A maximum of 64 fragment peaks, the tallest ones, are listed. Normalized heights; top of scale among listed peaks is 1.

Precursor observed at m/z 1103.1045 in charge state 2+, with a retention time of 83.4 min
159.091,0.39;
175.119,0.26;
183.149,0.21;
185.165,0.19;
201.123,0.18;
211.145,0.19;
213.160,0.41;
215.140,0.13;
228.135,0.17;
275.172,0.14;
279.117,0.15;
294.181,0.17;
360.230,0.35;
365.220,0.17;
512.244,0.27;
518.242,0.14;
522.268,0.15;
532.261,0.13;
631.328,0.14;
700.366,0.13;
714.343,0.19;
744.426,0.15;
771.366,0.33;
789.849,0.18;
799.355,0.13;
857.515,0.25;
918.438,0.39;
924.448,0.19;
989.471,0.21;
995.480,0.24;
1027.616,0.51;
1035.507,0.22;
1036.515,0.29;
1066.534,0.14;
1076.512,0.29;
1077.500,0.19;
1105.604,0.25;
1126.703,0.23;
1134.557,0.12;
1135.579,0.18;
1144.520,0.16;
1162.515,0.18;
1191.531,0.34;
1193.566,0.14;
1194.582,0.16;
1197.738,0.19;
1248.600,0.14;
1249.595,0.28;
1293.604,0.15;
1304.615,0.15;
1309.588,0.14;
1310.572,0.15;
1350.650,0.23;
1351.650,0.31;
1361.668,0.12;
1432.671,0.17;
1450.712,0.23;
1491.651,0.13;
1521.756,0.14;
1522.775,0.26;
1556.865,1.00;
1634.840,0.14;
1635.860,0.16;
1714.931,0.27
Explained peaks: {"a2": 185.165, "b2": 213.160, "internal AVG": 228.135, "y2": 275.172, "b3": 360.230, "b6-H2O": 631.328, "y6": 744.426, "y7": 857.515, "y9": 1027.616, "y10": 1126.703, "y11": 1197.738, "y14": 1556.865, "y16": 1714.931}
Shortlist:
1) IVFMGTPDFAVGILEQLVQK 99%
PTMs: none
Elemental formula: C103H165N23O28S
Calculated monoisotopic mass: 2204.1915 Da
Bonds covered: 10 of 19
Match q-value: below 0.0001
Order taken from the database: I1-V2, G5-T6, P7-F9, G12-I13, E15-V18, Q19-K20

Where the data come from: This sample is of Maribacter sp. MAR_2009_72 origin. Cells pelleted, bead-beating lysis, short SDS-PAGE run, in-gel trypsin digestion, C18 desalting; EASY-nLC 1200 with self-packed C18 column, 85 min gradient, Q Exactive HF data-dependent top 15 acquisition, label-free quantification. Sample conditions: strain: MAR_2009_72 (DSM 29384); material: cells; medium: HaHa_100V with 0.3 g/L casamino acids; treatment: galactose; dose: 2 g/L; time: harvest at OD600 0.25. Digest: trypsin. Spectra were recorded on Q Exactive HF using HCD fragmentation.